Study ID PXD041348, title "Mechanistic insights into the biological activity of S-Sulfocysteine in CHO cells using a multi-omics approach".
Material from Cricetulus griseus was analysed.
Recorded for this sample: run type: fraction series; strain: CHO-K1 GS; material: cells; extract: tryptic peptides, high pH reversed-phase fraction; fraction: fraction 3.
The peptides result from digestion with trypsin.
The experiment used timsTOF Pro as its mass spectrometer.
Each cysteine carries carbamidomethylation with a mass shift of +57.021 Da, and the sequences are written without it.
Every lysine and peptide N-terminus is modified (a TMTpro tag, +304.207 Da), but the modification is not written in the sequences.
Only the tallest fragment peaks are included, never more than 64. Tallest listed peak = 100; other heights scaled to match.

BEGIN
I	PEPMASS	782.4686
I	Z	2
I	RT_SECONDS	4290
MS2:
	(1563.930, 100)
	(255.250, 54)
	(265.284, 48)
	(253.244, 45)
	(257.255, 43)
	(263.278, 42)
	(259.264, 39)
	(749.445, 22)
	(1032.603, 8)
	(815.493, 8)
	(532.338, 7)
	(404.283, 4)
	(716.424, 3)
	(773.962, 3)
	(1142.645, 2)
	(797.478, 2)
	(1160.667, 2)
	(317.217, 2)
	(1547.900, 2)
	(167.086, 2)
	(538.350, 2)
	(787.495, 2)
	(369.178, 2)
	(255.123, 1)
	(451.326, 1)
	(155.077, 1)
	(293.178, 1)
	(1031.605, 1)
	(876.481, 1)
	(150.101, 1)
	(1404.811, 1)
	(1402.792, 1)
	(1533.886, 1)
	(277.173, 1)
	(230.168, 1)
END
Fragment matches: y1 451.326, y2 538.350, y4 749.445, y7 1032.603, y8 1160.667, b1 404.283, b2 532.338, b4 716.424, b5 815.493, y8-18 1142.645, b5-18 797.478, a5 787.495, parent-17^2 773.962, parent 1563.930
Candidates:
  VQPSVPNSK	probable, 90%
Formula: C57[13C]14H120N14[15N]4O20
Calculated mass: 1562.9277 Da
Share of listed intensity explained: 36%
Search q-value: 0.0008
Observed mass: 1562.923 Da